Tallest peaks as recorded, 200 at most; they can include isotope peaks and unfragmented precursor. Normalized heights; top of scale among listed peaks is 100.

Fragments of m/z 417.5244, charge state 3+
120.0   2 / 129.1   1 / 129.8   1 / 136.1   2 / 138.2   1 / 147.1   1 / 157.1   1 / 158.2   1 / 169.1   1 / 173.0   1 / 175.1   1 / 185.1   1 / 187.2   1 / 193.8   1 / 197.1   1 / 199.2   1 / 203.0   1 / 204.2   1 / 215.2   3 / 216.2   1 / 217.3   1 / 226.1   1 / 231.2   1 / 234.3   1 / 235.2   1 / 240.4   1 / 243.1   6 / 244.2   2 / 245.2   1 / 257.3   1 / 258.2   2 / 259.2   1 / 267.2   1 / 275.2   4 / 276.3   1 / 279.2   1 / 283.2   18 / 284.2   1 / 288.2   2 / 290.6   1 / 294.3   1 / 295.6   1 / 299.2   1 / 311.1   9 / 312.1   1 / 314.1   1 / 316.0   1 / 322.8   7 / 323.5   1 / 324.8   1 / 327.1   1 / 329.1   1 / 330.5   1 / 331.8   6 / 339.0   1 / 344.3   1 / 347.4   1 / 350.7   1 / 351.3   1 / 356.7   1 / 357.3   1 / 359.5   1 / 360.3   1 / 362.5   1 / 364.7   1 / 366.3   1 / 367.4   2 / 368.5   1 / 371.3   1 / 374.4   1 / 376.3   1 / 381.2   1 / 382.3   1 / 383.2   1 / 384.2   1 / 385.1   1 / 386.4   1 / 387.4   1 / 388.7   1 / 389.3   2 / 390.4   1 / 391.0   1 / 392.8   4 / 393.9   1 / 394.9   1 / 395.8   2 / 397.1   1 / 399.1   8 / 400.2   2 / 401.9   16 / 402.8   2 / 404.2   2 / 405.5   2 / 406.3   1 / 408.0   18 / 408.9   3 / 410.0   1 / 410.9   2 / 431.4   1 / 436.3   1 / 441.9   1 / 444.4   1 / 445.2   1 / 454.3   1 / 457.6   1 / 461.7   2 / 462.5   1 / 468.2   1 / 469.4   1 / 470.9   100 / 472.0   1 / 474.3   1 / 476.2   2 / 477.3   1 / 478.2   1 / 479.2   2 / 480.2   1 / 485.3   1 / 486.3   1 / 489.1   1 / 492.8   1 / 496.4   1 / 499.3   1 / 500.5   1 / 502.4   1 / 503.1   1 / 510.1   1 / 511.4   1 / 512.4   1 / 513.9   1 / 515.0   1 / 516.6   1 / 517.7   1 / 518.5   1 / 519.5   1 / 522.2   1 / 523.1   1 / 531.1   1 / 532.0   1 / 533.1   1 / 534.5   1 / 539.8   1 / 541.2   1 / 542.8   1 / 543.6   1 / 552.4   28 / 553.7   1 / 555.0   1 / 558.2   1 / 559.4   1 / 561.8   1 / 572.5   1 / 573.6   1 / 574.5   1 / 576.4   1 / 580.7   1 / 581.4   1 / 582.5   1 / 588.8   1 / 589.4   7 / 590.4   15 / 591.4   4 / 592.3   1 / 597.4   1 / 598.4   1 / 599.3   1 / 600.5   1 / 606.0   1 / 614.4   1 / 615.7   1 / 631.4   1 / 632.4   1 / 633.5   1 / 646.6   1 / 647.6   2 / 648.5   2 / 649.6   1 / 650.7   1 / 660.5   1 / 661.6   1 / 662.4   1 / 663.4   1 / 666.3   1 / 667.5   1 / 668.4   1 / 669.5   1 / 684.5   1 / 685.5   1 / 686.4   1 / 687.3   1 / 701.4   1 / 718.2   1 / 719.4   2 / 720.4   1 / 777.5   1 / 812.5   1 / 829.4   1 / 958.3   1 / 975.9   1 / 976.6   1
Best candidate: FYYDEEEKK
Confidence: 99%
Modifications: none
Calculated monoisotopic mass: 1249.5503 Da
Error: +0.9 ppm
Intensity explained: 48%
Bonds covered: 6 of 8
Order not fixed by the main ion series: none
Peak identities:
m/z 275.2: y2
m/z 283.2: a2
m/z 311.1: b2
m/z 322.8: y5-H2O++
m/z 331.8: y5++
m/z 389.3: y6++
m/z 404.2: y3
m/z 470.9: y7++
m/z 552.4: y8++
m/z 589.4: b4

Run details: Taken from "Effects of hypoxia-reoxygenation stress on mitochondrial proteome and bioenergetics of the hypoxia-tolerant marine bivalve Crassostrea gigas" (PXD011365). Taxonomy: Magallana gigas. Sample details: material: gill mitochondria. Proteins were subjected to digestion with trypsin. Peptide fragmentation: CID. Low-resolution MS/MS; allow 0.5 m/z on fragment masses.